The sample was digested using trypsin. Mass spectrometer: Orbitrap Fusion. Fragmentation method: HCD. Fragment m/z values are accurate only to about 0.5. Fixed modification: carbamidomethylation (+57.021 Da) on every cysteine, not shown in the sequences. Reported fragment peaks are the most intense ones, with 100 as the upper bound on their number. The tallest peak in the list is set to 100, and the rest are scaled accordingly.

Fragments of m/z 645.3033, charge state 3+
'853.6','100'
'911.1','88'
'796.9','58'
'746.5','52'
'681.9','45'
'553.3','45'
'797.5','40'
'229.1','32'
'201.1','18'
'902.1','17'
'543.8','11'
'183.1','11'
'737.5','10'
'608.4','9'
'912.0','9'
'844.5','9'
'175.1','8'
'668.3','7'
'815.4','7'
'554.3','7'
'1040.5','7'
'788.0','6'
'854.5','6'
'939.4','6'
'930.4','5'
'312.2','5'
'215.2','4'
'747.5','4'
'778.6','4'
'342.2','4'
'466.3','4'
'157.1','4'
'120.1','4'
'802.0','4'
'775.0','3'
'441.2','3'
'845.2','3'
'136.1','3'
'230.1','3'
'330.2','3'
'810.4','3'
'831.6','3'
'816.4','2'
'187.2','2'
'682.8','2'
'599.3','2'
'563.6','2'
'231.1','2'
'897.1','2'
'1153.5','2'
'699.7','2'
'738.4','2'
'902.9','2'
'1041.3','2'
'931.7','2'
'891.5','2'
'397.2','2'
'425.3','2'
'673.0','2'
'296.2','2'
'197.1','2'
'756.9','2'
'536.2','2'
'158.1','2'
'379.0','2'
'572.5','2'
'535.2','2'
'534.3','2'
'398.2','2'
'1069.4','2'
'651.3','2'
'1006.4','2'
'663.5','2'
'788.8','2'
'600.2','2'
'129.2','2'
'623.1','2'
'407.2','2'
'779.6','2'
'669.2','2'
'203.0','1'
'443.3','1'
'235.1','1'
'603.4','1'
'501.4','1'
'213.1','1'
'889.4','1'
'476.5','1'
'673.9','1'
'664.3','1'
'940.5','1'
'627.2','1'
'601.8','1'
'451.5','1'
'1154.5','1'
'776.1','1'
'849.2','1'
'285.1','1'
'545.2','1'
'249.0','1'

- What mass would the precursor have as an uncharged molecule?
  From (m/z − 1.00728) × 3 we get 1932.888 Da.

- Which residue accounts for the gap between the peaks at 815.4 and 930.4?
  It works out to 115.0, which fits aspartate (D) (residue mass 115.0).

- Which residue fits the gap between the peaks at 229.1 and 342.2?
  A difference of 113.1 is observed; it matches leucine or isoleucine (L/I), residue mass 113.1.

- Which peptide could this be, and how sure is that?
  IDLTEFERDFDSGYAR
Conf.: very high, 99%

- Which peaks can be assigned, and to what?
  120.1 (imm. F); 136.1 (imm. Y); 157.1 (y1-H2O); 175.1 (y1); 201.1 (a2); 229.1 (b2); 342.2 (b3); 466.3 (y4); 543.8 (y9^2); 553.3 (y5); 599.3 (y10-H2O^2); 608.4 (y10^2); 668.3 (y6); 669.2 (y6 iso1); 681.9 (y11^2); 737.5 (y12-H2O^2); 746.5 (y12^2); 796.9 (y13^2); 815.4 (y7); 816.4 (y7 iso1); 844.5 (y14-H2O^2); 853.6 (y14^2); 902.1 (y15-H2O^2); 911.1 (y15^2); 930.4 (y8)

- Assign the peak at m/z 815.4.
  The ion y7 accounts for m/z 815.4: the last 7 residues (FDSGYAR), charge 1+.

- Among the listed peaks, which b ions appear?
  b2 and b3.